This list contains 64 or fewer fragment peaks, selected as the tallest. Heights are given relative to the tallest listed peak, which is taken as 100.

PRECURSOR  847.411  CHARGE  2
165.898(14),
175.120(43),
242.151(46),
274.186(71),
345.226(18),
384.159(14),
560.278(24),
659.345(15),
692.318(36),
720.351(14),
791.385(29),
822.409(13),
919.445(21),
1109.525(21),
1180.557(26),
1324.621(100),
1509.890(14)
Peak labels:
m/z 175.120: y1 +R
m/z 274.186: y2 +V
m/z 692.318: y6
m/z 791.385: y7 +V
m/z 919.445: y8 +Q
m/z 1109.525: y9 +W[Trp->Kynurenin]
m/z 1180.557: y10 +A
m/z 1324.621: y12 +GS
m/z 242.151: b3 +GAL
Peptide: GALQGSAW[Trp->Kynurenin]QVSSEDVR
Certainty: high, 90%
Theoretical neutral mass: 1692.8067 Da | Explained intensity: 76% | Protein's organism: Homo sapiens

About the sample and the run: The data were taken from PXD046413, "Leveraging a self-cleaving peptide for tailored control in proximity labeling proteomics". Origin (species): Homo sapiens. Recorded for this sample: material: cells; extract: streptavidin pull-down of biotinylated proteins. The protease used was trypsin. The instrument was Q Exactive HF. Charge deconvolution was applied to those fragments whose charge was readable.